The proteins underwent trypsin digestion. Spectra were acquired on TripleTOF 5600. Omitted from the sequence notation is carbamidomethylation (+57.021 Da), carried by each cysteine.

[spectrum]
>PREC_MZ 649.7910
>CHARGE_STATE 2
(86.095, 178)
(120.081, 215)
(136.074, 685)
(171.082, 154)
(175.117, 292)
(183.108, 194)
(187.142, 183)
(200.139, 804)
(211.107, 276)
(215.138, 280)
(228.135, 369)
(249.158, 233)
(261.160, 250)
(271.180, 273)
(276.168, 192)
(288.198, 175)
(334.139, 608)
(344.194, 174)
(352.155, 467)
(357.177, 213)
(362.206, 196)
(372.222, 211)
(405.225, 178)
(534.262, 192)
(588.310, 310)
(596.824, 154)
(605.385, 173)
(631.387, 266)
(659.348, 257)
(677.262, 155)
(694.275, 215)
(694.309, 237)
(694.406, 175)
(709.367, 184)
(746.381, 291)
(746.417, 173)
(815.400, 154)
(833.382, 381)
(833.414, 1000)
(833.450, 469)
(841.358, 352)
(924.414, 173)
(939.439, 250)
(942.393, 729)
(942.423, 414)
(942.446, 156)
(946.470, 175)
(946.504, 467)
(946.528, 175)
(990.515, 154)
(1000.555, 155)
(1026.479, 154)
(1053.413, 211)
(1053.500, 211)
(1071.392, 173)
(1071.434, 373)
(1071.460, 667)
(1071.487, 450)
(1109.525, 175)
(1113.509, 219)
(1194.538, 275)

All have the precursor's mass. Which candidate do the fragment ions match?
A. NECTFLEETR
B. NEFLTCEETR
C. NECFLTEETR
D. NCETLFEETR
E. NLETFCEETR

E, sequence NLETFCEETR. Matches (b and y ions) = 3 for A, 4 for B, 3 for C, 3 for D and 9 for E.

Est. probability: 0.99
Peak labels: 175.117 y1 | 276.168 y2 | 534.262 y4 | 694.275 y5 | 841.358 y6 | 942.393 y7 | 1071.434 y8 | 228.135 b2 | 357.177 b3 | 677.262 y5-17 | 1053.413 y8-18 | 211.107 b2-17 | 200.139 a2 | 86.095 immonium L/I | 120.081 immonium F